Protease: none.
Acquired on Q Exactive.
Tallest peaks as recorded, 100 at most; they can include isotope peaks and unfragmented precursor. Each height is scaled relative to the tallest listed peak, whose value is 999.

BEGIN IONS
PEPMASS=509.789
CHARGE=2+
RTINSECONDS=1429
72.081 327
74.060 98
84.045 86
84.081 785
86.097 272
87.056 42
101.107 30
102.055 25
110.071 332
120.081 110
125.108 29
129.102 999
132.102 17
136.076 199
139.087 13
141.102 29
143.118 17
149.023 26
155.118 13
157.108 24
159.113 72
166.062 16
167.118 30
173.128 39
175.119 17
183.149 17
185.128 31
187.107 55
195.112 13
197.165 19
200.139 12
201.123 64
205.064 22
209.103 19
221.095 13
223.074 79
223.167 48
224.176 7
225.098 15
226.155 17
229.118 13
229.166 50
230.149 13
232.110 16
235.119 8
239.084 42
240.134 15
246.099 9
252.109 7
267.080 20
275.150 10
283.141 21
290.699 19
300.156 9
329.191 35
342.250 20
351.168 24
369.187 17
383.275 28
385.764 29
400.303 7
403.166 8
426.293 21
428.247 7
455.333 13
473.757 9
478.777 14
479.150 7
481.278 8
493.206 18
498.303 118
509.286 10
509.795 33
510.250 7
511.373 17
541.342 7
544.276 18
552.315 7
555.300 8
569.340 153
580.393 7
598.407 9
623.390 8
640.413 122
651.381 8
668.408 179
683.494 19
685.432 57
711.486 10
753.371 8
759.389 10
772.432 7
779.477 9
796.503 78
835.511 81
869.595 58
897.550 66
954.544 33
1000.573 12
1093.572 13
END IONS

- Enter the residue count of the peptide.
  The peptide has 9 residues.

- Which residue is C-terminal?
  C, that is, cysteine.

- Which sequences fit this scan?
  - RLLDAVKTC (very strong, 99%)

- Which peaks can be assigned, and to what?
  72.081,imm V
74.060,imm T
84.081,imm K-17
86.097,imm L/I
101.107,imm K
205.064,y2-18
223.074,y2
300.156,int(LDA)
351.168,y3
383.275,b3
481.278,b4-17
498.303,b4
541.342,a5
552.315,b5-17
569.340,b5
640.413,a6
651.381,b6-17
668.408,b6
779.477,b7-17
796.503,b7
897.550,b8

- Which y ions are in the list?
  y2 and y3.

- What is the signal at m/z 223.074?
  m/z 223.074, ion y2, the last 2 residues (TC), charge 1+.

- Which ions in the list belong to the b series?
  b3, b4, b5, b6, b7 and b8.

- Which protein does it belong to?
  GDP-mannose 4,6 dehydratase (GMDS, O60547), residues 134 to 142.